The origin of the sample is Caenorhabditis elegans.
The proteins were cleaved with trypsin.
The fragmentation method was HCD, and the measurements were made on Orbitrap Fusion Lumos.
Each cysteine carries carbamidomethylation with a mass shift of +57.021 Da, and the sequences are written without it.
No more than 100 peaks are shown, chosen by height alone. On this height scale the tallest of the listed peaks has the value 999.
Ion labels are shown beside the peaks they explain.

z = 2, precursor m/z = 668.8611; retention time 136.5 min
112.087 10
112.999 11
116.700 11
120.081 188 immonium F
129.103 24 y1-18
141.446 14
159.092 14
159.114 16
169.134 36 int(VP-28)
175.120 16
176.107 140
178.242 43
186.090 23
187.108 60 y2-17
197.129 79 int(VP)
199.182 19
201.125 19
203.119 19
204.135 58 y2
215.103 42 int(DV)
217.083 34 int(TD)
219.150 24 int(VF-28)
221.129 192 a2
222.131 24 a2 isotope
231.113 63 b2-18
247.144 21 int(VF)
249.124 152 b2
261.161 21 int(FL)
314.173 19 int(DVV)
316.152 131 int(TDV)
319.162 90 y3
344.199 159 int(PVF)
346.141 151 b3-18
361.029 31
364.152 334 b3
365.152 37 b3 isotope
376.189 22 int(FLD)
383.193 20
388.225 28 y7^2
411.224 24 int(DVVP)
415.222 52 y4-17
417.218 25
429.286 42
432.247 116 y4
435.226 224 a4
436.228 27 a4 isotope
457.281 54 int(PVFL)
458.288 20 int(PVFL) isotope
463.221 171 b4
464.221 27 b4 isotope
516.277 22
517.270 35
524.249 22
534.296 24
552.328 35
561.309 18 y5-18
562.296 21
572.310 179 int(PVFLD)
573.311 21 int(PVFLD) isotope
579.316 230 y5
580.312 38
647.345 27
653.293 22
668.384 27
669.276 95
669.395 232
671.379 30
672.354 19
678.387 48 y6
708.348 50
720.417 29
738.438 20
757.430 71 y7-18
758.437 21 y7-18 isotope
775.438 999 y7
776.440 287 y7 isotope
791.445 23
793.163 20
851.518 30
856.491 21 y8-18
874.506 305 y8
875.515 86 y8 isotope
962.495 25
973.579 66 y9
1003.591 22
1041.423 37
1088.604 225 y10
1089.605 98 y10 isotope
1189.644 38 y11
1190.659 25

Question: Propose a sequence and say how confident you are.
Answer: FTDVVPVFLDGK (99%)

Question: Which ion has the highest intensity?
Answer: It is y7 at m/z 775.438: the last 7 residues (PVFLDGK), charge 1+.